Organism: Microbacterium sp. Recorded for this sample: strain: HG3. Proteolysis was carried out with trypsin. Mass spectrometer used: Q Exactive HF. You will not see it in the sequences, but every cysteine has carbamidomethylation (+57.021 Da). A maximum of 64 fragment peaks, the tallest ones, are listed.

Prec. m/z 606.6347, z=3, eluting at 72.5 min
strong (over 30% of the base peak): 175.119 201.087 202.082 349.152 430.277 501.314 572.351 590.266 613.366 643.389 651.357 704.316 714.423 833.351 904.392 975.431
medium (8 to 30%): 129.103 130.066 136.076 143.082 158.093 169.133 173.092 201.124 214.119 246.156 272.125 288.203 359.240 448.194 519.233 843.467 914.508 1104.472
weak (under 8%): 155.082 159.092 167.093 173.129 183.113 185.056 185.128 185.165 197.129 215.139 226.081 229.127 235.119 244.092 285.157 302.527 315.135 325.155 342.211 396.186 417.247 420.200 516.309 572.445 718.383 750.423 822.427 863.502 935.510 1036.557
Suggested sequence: [-17.0265]-QAQHAANEAAEAAAAALAR, 0.99
Modifications: cyclisation to pyroglutamate on the N-terminus
Elemental formula: C75H120N26O27
Error: +0.4 ppm
Backbone bonds with an ion: 15 of 18
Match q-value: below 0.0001
Source protein: Serine--tRNA ligase (serS, A0A4Y4B7L3)
Protein positions: 83-101
Precursor neutral mass: 1816.882 Da
Order not shown by the fragments: Q1-H4
Peak identities: internal-AA = 143.082 | a2 = 155.082 | y1-NH3 = 158.093 | internal-EA-CO = 173.092 | y1 = 175.119 | internal-AL = 185.128 | internal-EA = 201.087 | internal-AAA = 214.119 | internal-NE-H2O = 226.081 | y2-NH3 = 229.127 | internal-NE = 244.092 | y2 = 246.156 | internal-EAA = 272.125 | internal-AAAA = 285.157 | y3-NH3 = 342.211 | y3 = 359.240 | a4 = 420.200 | y4 = 430.277 | b4 = 448.194 | y5 = 501.314 | b5 = 519.233 | y6 = 572.351 | b6 = 590.266 | y7 = 643.389 | b7 = 704.316 | y8 = 714.423 | b8 = 833.351 | y9 = 843.467 | b9 = 904.392 | y10 = 914.508 | b10 = 975.431 | b11 = 1104.472